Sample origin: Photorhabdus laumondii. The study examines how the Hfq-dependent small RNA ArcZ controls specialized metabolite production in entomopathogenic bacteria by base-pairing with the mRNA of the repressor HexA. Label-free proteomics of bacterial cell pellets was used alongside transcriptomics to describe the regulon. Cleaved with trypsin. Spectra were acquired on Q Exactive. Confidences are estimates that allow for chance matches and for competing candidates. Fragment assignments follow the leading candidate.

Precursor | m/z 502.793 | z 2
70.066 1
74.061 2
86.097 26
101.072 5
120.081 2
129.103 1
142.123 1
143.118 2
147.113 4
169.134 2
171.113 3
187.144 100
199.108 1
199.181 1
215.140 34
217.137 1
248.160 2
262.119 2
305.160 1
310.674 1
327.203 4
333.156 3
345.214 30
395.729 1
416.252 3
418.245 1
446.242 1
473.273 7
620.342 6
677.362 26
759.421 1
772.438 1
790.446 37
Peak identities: 147.113 is y1; 248.160 is y2; 345.214 is y3; 416.252 is y4; 473.273 is y5; 620.342 is y6; 310.674 is y6²⁺; 677.362 is y7; 790.446 is y8; 395.729 is y8²⁺; 215.140 is b2; 129.103 is y1-H2O; 327.203 is y3-H2O; 772.438 is y8-H2O; 74.061 is a1; 187.144 is a2; 143.118 is int. IG-CO; 171.113 is int. IG; 199.108 is int. PT; 262.119 is int. GFG; 333.156 is int. GFGA; 70.066 is immonium P; 86.097 is immonium L/I; 120.081 is immonium F
Best match: TIIGFGAPTK (very strong, 99%)
Modified residues: none
Elemental formula: C47H77N11O13
Theoretical neutral mass: 1003.5702 Da
Source protein: Transketolase (tkt, A0A6L9JJE9)